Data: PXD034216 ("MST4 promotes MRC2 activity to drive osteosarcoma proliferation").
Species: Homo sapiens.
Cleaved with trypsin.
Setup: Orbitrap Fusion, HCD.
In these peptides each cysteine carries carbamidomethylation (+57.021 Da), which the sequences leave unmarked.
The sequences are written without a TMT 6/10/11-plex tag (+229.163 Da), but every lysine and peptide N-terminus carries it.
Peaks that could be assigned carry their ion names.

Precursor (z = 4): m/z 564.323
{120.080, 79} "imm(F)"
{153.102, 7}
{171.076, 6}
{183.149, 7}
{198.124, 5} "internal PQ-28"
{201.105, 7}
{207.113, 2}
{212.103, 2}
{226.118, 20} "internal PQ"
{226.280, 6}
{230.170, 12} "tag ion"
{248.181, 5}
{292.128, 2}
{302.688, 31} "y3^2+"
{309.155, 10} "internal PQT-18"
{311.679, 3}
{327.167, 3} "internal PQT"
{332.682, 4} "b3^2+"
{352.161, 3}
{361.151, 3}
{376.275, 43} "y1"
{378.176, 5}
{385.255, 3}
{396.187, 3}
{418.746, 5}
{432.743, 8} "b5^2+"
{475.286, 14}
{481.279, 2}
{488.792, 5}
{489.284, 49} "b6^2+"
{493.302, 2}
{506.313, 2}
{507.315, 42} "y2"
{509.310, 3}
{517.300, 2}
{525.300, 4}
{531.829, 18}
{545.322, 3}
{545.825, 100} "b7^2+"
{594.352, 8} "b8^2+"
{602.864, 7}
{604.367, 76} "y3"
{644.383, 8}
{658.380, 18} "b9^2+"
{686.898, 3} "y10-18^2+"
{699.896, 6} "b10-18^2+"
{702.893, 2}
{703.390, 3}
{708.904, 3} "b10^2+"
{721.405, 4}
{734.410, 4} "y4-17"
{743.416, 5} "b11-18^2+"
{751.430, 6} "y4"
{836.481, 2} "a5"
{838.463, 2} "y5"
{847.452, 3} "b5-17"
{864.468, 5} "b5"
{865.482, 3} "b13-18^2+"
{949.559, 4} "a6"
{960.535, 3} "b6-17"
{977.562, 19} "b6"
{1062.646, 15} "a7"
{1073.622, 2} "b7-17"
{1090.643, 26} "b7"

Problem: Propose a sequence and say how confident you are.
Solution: YRDTVLLPQTSFPMK, 99%

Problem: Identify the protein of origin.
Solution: Isoleucine--tRNA ligase, mitochondrial (IARS2, Q9NSE4), residues 60 to 74.

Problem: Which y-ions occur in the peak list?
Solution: y1, y2, y3, y4 and y5.

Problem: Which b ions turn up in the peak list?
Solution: b3, b5, b6, b7, b8, b9 and b10.

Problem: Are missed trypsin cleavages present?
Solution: The count is 1, after R2.